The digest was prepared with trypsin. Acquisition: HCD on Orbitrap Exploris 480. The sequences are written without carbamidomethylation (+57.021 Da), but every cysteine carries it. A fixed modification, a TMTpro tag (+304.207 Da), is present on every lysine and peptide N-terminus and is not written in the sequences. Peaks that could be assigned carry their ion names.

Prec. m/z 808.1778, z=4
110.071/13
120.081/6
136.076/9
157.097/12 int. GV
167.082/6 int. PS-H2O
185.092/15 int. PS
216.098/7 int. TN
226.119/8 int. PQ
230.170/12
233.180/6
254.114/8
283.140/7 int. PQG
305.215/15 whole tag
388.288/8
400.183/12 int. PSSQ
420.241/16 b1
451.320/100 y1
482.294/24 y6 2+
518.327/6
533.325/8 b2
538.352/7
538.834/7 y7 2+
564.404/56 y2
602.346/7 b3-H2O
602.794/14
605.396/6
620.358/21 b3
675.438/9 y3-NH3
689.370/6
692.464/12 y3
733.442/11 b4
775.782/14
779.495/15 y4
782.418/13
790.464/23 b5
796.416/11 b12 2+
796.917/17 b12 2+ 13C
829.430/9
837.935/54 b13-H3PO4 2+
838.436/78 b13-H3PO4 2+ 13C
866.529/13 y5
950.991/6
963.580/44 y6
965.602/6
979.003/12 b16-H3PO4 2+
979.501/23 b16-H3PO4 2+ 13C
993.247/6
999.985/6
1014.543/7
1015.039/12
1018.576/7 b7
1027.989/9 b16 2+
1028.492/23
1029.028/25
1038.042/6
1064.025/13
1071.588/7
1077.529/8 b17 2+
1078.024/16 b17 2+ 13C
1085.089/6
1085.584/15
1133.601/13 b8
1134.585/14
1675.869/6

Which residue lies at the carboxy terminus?
K (lysine).

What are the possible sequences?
{"DLSLGLDDSRTNT[Phospho]PQGVLPSSQLK": "fairly high"}

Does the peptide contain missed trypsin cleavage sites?
1 found, after R10.

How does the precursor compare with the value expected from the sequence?
The theoretical value, m/z 808.1795, yields a relative error of -2.1 ppm.

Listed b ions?
b1, b2, b3, b4, b5, b7, b8, b12, b16 and b17.